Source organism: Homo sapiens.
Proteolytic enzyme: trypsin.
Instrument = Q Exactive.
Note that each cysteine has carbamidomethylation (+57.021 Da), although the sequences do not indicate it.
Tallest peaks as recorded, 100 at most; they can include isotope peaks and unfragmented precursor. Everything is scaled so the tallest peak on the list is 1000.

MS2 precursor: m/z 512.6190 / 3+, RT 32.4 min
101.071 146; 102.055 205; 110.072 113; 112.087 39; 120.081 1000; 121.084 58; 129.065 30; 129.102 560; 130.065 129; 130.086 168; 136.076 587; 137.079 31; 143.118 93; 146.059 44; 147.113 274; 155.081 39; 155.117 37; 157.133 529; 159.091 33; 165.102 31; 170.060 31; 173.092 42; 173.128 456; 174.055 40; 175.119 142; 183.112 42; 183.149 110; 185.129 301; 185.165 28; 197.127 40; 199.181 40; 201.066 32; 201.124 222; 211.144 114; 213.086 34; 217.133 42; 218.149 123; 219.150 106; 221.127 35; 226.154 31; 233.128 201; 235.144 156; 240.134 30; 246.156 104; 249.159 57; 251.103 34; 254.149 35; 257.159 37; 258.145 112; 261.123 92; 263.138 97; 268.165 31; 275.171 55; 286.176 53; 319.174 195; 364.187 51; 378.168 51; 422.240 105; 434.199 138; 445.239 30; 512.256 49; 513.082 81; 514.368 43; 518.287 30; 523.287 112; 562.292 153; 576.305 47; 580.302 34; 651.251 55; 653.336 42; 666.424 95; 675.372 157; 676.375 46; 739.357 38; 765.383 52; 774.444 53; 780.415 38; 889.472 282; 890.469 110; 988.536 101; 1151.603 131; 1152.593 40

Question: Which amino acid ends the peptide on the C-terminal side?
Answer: Residue: arginine (R).

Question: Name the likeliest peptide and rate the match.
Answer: LATVYVDVLKDSGR, firm

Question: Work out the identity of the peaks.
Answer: 175.119 is y1 | 319.174 is y3 | 434.199 is y4 | 562.292 is y5 | 675.372 is y6 | 774.444 is y7 | 889.472 is y8 | 445.239 is y8++ | 988.536 is y9 | 1151.603 is y10 | 576.305 is y10++ | 185.129 is b2 | 286.176 is b3 | 268.165 is b3-H2O | 157.133 is a2 | 364.187 is int. TVY | 378.168 is int. YVD | 112.087 is imm R-NH3 | 136.076 is imm Y | 137.079 is imm Y isotope | 676.375 is y6 isotope | 890.469 is y8 isotope